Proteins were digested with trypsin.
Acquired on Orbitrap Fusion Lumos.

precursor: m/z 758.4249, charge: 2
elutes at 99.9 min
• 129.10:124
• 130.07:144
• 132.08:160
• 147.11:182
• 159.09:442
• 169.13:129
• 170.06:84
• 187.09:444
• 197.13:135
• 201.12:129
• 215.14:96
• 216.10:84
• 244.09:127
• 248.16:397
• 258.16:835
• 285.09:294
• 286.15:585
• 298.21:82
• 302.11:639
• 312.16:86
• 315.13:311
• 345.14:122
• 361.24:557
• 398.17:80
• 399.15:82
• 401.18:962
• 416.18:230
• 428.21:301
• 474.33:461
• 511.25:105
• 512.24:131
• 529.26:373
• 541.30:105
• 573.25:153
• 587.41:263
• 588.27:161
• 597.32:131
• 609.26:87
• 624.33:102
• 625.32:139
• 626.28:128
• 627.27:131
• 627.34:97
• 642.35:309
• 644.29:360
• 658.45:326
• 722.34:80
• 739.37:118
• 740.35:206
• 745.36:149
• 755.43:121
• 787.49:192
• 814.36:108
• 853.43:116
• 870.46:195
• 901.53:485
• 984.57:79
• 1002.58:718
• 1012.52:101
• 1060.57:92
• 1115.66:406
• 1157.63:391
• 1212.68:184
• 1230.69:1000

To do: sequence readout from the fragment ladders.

The neutral mass calculated from the precursor m/z 758.4249 and charge 2+ is 1514.835 Da.

From the C-terminus, the y series, with water plus one proton (19.018) as its origin:
y1 147.11: +128.09 = K
y2 248.16: +101.05 = T
y3 361.24: +113.08 = L/I
y4 474.33: +113.09 = L/I
y5 587.41: +113.08 = L/I
y6 658.45: +71.04 = A
y7 787.49: +129.04 = E
y8 901.53: +114.04 = N
y9 1002.58: +101.05 = T
y10 1115.66: +113.08 = L/I
y11 1230.69: +115.03 = D
Spacing between the final y ion and MH+: 285.15 = a gap that could be E + R, or V + W

With a proton (1.007) as the starting point, the b ladder from the N-terminus reads:
b2 286.15: +285.14 = a gap that could be E + R, or V + W
b3 401.18: +115.03 = D

That gives [285.14 Da]DLTNEALLLTK; these steps do not settle the rest. Read L as L or I.

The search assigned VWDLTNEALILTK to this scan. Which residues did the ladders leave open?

VW weighs 285.148, for the gap of 285.14.
Whole peptide: calculated 1514.834 Da, measured 1514.835.

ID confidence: 99%
Interpreted peaks:
129.10,y1-H2O
147.11,y1
159.09,imm W
197.13,internal LT-H2O
215.14,internal LT
216.10,internal TN
244.09,internal NE
248.16,y2
258.16,a2
286.15,b2
298.21,internal ALI
302.11,internal WD
315.13,internal NEA
345.14,internal TNE
361.24,y3
401.18,b3
416.18,internal TNEA
428.21,internal NEAL
474.33,y4
587.41,y5
658.45,y6
787.49,y7
901.53,y8
984.57,y9-H2O
1002.58,y9
1115.66,y10
1212.68,y11-H2O
1230.69,y11